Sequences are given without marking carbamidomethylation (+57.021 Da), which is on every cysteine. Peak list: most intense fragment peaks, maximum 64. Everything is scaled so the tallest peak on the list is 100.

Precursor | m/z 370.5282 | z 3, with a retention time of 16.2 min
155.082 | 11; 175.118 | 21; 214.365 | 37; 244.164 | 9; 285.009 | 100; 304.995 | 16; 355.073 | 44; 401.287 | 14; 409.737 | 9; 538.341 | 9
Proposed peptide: EAENQHLLR (confidence 90%)
PTMs: none | Molecular formula: C46H76N16O16 | Theoretical neutral mass: 1108.5625 Da | Precursor error: +0.2 ppm | Backbone bonds with an ion: 3 of 8 | Source protein: Glutathione-regulated potassium-efflux system protein KefC (kefC, A0A0E9ABE6) | Residues: 249-257 | Organism: Mycobacterium tuberculosis | Precursor neutral mass: 1108.563 Da
Labelled peaks: 175.118 (y1), 401.287 (y3), 538.341 (y4)

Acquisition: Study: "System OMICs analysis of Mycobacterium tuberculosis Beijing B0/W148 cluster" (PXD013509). Taxonomy: Mycobacterium tuberculosis. Experimental condition: material: cells; medium: Middlebrook 7H9 with OADC; extract: whole-cell lysate, in-gel trypsin digest. Proteolysis was carried out with trypsin. MS instrument: Q Exactive.